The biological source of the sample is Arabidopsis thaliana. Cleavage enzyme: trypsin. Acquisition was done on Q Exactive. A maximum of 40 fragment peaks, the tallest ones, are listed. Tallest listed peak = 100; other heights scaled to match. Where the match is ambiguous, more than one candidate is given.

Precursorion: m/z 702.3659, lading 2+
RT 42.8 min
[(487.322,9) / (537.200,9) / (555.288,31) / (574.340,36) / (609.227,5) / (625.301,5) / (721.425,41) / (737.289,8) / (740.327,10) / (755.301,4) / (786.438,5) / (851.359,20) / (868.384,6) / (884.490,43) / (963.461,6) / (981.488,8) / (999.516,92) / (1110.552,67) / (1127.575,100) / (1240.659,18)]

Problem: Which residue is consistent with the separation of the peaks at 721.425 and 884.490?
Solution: A gap of 163.065 fits tyrosine (Y), residue mass 163.063.

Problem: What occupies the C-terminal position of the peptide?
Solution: It is lysine (K).

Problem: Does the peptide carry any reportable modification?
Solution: None.

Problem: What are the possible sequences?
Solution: {"YLQDYFSNILK": "secure, 99%"}

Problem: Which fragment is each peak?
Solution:
* 487.322 = y(4)
* 555.288 = y(9)-H2O++
* 721.425 = y(6)
* 884.490 = y(7)
* 999.516 = y(8)
* 1110.552 = y(9)-NH3
* 1127.575 = y(9)
* 1240.659 = y(10)

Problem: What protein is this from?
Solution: Protein HIGH CHLOROPHYLL FLUORESCENCE PHENOTYPE 244, chloroplastic (HCF244, O65502), residues 369 to 379 (not unique: other genes encoding it, 1).

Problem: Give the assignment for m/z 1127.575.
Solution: What appears at m/z 1127.575 is y(9), namely the last 9 residues (QDYFSNILK), charge 1+.

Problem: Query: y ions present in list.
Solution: y4, y6, y7, y8, y9 and y10.

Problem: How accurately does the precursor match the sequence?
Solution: The calculated m/z comes out at 702.3639, for an error of +2.8 ppm.